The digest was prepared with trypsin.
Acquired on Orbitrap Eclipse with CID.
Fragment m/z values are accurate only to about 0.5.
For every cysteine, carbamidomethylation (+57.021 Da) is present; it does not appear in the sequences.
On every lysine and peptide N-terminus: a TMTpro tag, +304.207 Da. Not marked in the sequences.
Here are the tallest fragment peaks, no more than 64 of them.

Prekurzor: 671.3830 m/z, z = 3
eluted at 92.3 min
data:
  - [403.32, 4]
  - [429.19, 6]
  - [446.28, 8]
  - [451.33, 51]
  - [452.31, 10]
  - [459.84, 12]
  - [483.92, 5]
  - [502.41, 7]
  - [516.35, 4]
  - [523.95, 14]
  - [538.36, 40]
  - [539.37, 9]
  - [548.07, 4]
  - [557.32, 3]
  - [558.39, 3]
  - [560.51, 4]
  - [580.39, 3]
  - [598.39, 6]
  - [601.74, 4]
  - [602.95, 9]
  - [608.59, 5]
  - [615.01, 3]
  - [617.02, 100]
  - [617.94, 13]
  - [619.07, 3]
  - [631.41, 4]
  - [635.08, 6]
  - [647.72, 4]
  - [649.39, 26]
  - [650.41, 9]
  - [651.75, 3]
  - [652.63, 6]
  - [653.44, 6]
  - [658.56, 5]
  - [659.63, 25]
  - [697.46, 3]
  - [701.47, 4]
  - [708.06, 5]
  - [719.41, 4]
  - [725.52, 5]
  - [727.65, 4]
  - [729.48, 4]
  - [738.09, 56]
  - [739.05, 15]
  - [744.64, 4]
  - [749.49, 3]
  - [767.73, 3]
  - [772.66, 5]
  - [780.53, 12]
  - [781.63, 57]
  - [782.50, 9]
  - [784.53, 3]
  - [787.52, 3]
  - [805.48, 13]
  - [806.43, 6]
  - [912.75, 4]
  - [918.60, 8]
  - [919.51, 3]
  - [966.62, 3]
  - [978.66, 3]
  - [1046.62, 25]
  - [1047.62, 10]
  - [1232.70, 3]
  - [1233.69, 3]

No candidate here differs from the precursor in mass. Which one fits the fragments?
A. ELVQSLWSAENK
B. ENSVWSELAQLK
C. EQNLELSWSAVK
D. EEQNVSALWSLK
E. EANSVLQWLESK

Option E: EANSVLQWLESK. Matches (b and y ions) = 1 for A, 3 for B, 5 for C, 4 for D and 13 for E.

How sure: near certain
Peak labels:
451.33 y1
452.31 y1 iso1
459.84 b6 2+
523.95 b7 2+
538.36 y2
539.37 y2 iso1
548.07 y6 2+
617.02 b8 2+
649.39 y3-H2O
697.46 y9 2+
738.09 b10 2+
780.53 y4
781.63 b11 2+
787.52 b5-H2O
805.48 b5
806.43 b5 iso1
918.60 b6
919.51 b6 iso1
966.62 y5
1046.62 b7
1047.62 b7 iso1
1232.70 b8
1233.69 b8 iso1